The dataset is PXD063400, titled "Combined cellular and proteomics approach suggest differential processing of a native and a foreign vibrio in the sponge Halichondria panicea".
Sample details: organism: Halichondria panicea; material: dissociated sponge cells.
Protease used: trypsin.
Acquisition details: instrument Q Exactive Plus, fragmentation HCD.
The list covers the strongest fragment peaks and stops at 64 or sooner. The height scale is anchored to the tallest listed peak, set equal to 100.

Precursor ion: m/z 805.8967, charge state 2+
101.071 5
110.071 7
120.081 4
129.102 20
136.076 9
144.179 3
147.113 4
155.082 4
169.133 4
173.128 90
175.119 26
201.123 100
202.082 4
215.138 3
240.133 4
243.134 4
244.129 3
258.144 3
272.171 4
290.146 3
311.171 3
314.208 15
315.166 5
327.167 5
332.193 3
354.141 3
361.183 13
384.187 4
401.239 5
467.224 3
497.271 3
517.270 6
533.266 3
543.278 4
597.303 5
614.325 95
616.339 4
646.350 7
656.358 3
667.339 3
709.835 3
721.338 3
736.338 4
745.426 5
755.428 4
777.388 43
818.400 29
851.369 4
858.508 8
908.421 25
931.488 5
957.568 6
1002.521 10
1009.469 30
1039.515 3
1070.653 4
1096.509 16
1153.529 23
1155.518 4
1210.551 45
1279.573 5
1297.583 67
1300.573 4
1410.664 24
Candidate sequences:
1. TVLSGGSTM[+15.9949]FPGLGDR | secure
Calculated monoisotopic mass: 1609.7770 Da; Explained intensity: 69%; Precursor neutral mass: 1609.779 Da; Cleavage: one end was not made by the enzyme; Residues whose order the peaks leave open: T1-V2, M9-F10, G12-G14
Fragment annotation: y1 +R at 175.119; y2 +D at 290.146; y5 +GLG at 517.270; y6 +P at 614.325; y8 +M[+15.9949]F at 908.421; y9 +T at 1009.469; y10 +S at 1096.509; y11 +G at 1153.529; y12 +G at 1210.551; y13 +S at 1297.583; y14 +L at 1410.664; b2 +TV at 201.123; b3 +L at 314.208; b4 +S at 401.239; y6-NH3 at 597.303; y13-H2O at 1279.573; b6-H2O at 497.271; a2 at 173.128; internal-PG at 155.082; internal-SGG at 202.082; internal-LSG-H2O at 240.133; internal-LSG at 258.144; internal-LSGG at 315.166; F immonium at 120.081